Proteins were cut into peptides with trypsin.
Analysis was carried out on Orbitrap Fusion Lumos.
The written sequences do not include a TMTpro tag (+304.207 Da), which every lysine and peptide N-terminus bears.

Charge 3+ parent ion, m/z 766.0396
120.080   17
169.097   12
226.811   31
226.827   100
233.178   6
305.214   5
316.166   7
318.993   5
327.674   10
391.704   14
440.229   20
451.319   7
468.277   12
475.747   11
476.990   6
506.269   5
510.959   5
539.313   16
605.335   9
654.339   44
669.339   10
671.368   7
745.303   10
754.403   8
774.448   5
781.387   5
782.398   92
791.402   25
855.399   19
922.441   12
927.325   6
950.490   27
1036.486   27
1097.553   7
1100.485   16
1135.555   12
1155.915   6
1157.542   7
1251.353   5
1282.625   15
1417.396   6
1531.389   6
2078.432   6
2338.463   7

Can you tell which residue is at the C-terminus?
Arginine [R].

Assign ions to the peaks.
y5 (669.339), y7 (855.399), y9 (1100.485), b1 (468.277), b2 (539.313), b3 (654.339), b4 (782.398), b6 (950.490), b7 (1097.553), y4-CH4SO (506.269), y5-CH4SO (605.335), y7-CH4SO (791.402), y8-CH4SO (922.441), y9-CH4SO (1036.486), y10-CH4SO (1135.555), y11-CH4SO (1282.625), a4 (754.403), int. PAF (316.166), imm F (120.080), tag ion (305.214)

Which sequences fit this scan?
  YADQPAFVNMGEVM[+15.9949]TFR - secure

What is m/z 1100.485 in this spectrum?
m/z 1100.485 is y9: the last 9 residues (NMGEVMTFR), charge 1+.

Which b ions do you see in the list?
b1, b2, b3, b4, b6 and b7.

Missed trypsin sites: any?
Zero.